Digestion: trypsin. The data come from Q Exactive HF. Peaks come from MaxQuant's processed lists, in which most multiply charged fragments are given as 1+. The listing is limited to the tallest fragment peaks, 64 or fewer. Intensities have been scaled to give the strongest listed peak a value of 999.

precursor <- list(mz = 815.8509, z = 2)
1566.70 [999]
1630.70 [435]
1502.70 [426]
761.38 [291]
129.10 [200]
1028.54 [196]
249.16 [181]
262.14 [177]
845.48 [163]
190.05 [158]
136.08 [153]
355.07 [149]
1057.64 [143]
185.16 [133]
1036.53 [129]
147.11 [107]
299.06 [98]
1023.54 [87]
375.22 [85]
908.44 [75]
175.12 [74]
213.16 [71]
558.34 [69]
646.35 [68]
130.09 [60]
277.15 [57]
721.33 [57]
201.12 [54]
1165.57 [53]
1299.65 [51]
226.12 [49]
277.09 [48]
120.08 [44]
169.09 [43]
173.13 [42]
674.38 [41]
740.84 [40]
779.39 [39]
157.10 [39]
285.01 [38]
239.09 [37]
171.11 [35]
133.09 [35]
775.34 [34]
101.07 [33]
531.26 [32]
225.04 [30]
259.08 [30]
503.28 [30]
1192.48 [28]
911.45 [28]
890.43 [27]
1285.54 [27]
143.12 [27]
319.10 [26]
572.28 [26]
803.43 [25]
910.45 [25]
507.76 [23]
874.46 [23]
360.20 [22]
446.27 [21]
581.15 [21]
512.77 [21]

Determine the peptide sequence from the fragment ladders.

The precursor's neutral mass is 1629.687 Da, given m/z 815.8509 and charge 2+.

From a start of water plus a proton (19.018), the y ions read from the C-terminal end:
y1 147.11: +128.09 = K
y2 262.14: +115.03 = D
y3 375.22: +113.08 = L/I
y4 503.28: +128.06 = Q
y6 779.39: +276.11 = perhaps E + F (order unknown)
y7 908.44: +129.05 = E
y8 1036.53: +128.09 = K
y9 1165.57: +129.04 = E
Last y ion to MH+: 465.12 = a gap (residues unknown)

From a start of one proton (1.007), the b ions read from the N-terminal end:
b1 190.05: +189.04 = M(+15.99) with the terminal +42.01
b2 319.10: +129.05 = E

Joining the ladders at b 319.10 and y 1165.57: 147.03 = M(+15.99)

Result: [+42.0106]-M[+15.9949]EM[+15.9949]EKE<gap 276.11>QLDK, incomplete where a mass is shown. Each L may be isoleucine.

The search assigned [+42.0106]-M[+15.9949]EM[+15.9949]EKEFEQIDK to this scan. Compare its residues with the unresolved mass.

Gap 276.11 -> FE (276.111)
Whole peptide: calculated 1629.690 Da, measured 1629.687.

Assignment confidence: 99%
Peak identities: [(101.07, "immonium Q"), (120.08, "immonium F"), (129.10, "y1-18"), (130.09, "y1-17"), (147.11, "y1"), (190.05, "b1"), (262.14, "y2"), (319.10, "b2"), (375.22, "y3"), (503.28, "y4"), (721.33, "y11^2"), (761.38, "y6-18"), (779.39, "y6"), (890.43, "y7-18"), (908.44, "y7"), (1036.53, "y8"), (1165.57, "y9"), (1192.48, "b9-64"), (1630.70, "parent")]